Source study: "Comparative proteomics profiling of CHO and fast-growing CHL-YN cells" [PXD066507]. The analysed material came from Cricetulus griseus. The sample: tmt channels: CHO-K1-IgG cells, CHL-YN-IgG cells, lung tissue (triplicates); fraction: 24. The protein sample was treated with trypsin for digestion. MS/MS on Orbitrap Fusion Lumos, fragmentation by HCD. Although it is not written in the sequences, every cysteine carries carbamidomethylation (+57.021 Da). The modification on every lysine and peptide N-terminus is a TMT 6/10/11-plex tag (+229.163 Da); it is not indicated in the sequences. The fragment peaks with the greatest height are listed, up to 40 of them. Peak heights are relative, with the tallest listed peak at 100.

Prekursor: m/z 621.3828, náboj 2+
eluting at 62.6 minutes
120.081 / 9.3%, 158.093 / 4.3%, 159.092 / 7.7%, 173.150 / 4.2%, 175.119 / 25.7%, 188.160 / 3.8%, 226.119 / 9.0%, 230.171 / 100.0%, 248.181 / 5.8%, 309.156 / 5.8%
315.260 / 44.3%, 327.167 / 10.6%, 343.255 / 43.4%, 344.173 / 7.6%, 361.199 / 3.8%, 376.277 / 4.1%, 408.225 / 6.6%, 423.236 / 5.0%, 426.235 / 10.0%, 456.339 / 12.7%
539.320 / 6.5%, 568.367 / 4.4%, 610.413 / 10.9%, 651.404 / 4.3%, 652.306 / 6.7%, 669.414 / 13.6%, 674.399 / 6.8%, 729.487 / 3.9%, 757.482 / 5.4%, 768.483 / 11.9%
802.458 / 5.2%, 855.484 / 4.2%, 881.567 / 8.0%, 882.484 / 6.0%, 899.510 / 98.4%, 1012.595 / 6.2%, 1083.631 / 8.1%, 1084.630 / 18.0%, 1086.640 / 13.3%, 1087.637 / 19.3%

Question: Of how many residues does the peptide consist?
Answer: Its length is 8 residues.

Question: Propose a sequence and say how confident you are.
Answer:
1. IPQTVLWR (99%)

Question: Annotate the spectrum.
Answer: y1-NH3 at 158.093, immonium W at 159.092, y1 at 175.119, int. PQ at 226.119, whole tag at 230.171, int. PQT-H2O at 309.156, a1 at 315.260, int. PQT at 327.167, b1 at 343.255, y2-NH3 at 344.173, y2 at 361.199, int. PQTV at 426.235, int. PQTVL at 539.320, b3 at 568.367, b4-H2O at 651.404, b4 at 669.414, y5 at 674.399, b5 at 768.483, y6 at 802.458, b6 at 881.567, y7-NH3 at 882.484, y7 at 899.510

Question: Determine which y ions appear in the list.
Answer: y1, y2, y5, y6 and y7.

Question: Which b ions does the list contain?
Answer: b1, b3, b4, b5 and b6.

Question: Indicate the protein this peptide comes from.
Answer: UDP-glucuronosyltransferase (LOC100755423, G3IET7), residues 331 to 338.

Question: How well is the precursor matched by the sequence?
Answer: The calculated m/z comes out at 621.3820, for an error of +1.3 ppm.